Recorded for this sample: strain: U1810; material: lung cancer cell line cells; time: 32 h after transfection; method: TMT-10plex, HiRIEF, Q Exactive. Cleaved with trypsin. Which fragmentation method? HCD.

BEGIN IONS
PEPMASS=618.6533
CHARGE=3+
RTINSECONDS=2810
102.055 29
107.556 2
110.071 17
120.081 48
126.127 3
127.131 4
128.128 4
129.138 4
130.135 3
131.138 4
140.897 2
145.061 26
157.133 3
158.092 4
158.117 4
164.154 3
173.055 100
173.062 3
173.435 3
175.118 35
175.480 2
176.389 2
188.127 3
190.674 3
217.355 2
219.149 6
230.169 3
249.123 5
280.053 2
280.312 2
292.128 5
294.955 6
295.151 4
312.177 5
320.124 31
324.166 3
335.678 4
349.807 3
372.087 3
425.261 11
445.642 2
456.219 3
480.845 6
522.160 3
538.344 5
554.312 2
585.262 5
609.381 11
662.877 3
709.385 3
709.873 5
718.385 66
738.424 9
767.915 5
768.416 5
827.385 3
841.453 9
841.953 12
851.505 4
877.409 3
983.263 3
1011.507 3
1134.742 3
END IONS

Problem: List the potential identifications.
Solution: [Carbamyl]-EFVPSRDEIEALIHR (99%)

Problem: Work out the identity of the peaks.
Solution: [(102.055, "imm E"), (110.071, "imm H"), (120.081, "imm F"), (145.061, "a1"), (158.092, "y1-NH3"), (173.055, "b1"), (175.118, "y1"), (292.128, "a2"), (295.151, "y2-NH3"), (312.177, "y2"), (320.124, "b2"), (425.261, "y3"), (456.219, "internal PSRD"), (538.344, "y4"), (585.262, "b5-H2O"), (609.381, "y5"), (709.385, "y12-H2O 2+"), (709.873, "y12-NH3 2+"), (718.385, "y12 2+"), (738.424, "y6"), (767.915, "y13 2+"), (768.416, "y13 2+ 13C"), (841.453, "y14 2+"), (841.953, "y14 2+ 13C"), (851.505, "y7")]

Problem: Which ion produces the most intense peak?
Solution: At m/z 173.055: b1, corresponding to the first residue (E), charge 1+.

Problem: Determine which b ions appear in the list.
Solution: b1 and b2.

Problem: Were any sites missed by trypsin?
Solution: 1: after R6.